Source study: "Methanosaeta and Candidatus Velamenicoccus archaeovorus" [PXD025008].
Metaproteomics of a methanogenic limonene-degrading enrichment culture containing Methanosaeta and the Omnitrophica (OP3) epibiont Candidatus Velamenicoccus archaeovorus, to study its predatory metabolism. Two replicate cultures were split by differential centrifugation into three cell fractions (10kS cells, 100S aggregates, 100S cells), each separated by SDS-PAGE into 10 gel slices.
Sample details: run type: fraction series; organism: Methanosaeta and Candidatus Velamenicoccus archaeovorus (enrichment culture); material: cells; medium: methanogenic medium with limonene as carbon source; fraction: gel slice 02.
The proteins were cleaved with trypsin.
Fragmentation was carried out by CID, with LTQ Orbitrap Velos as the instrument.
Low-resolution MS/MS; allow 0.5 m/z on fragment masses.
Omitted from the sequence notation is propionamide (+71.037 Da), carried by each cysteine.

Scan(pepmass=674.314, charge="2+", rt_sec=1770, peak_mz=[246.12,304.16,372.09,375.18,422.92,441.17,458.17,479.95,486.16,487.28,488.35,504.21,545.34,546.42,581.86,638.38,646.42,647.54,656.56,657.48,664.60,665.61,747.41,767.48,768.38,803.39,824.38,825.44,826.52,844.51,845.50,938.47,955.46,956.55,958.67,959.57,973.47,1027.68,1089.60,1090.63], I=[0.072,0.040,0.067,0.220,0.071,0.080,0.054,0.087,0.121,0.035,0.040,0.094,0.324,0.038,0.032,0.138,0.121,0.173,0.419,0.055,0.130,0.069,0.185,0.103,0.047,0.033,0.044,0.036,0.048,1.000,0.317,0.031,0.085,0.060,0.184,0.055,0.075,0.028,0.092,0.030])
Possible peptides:
#1 EEMNPTTGIAER (prob. 99%)
Modified residues: none
Molecular formula: C54H90N16O22S
Theoretical neutral mass: 1346.6136 Da
Matched intensity: 67%
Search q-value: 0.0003
Residues whose order the peaks leave open: E11-R12
Labelled peaks: 304.16 y2; 372.09 b3-H2O; 375.18 y3; 422.92 y8++; 479.95 y9++; 486.16 b4-H2O; 488.35 y4; 504.21 b4; 545.34 y5; 546.42 y5 M+1; 646.42 y6; 747.41 y7; 803.39 b7; 826.52 y8-H2O; 844.51 y8; 845.50 y8 M+1; 955.46 b9-H2O; 958.67 y9; 959.57 y9 M+1; 973.47 b9; 1089.60 y10; 1090.63 y10 M+1